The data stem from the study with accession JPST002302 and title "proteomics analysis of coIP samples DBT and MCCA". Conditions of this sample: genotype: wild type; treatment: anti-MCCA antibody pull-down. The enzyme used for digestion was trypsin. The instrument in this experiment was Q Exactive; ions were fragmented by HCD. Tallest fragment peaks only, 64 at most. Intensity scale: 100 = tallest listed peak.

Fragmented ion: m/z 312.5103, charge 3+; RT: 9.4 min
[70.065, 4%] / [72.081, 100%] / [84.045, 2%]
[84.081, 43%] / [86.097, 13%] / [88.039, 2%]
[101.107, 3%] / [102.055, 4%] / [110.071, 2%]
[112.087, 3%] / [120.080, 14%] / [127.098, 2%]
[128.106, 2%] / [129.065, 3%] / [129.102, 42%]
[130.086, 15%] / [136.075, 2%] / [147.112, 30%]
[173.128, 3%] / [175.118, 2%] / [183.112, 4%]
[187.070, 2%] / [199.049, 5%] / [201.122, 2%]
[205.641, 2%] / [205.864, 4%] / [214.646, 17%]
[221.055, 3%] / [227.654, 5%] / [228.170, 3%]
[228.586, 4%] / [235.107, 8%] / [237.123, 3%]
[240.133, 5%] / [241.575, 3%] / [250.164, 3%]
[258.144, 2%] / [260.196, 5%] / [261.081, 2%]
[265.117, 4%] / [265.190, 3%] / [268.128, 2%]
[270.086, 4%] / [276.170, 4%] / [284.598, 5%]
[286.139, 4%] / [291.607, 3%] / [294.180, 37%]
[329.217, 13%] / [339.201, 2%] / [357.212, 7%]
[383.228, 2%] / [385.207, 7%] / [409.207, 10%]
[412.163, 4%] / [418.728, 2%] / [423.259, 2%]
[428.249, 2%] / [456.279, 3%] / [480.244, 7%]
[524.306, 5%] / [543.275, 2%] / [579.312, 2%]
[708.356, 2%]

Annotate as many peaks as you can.
72.081 V immonium
84.081 K-17 immonium
129.102 y1-18
294.180 y2
147.112 y1
130.086 y1-17
120.080 F immonium
329.217 a3
409.207 y3
357.212 b3
480.244 y4
240.133 internal KE-18
276.170 y2-18
286.139 internal VAD
102.055 E immonium
228.170 b2
456.279 b4
101.107 K immonium
84.045 E-18 immonium
339.201 b3-18
88.039 D immonium
428.249 internal KEVA
708.356 y6
258.144 internal KE
418.728 y7^2+
579.312 y5
187.070 internal AD

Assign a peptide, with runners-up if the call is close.
1. VKEVADFK (very strong, 99%)